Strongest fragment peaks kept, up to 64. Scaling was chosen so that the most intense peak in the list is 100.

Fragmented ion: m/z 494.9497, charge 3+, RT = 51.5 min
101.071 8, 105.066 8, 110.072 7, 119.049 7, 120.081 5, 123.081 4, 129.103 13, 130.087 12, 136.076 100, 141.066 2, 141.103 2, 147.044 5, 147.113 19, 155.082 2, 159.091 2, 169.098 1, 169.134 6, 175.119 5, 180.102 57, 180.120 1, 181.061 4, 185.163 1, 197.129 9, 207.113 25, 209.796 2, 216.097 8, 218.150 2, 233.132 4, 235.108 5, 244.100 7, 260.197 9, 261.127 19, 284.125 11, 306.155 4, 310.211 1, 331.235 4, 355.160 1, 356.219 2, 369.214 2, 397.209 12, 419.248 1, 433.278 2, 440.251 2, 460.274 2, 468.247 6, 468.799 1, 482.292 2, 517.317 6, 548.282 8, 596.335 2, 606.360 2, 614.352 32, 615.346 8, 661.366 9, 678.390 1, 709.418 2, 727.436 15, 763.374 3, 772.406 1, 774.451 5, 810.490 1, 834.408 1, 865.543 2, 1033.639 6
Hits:
#1 YASQPAHIEIILK 0.99
Modifications: none; Molecular formula: C69H111N17O19; Calculated monoisotopic mass: 1481.8242 Da; Backbone bonds with an ion: 6 of 12
Assigned peaks:
- 136.076: imm. Y
- 207.113: a2
- 147.113: y1
- 129.103: y1-H2O
- 130.087: y1-NH3
- 661.366: int(PAHIEI)
- 260.197: y2
- 101.071: imm. Q
- 548.282: int(PAHIE)
- 110.072: imm. H
- 517.317: y9++
- 1033.639: y9
- 235.108: b2
- 306.155: int(PAH)
- 865.543: y7
- 433.278: y7++
- 356.219: int(IEI)
- 468.799: y8++
Probably mixed in: LM[Oxidation]LPGELAK/2 at m/z 494.28, with y2 218.150, b2 261.127, y3 331.235, y4 460.274, y6 614.352, y7 727.436

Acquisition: Organism(s): Phaeodactylum tricornutum. Digestion: trypsin. The peptide ions were fragmented by HCD; the mass spectrometer was Q Exactive HF.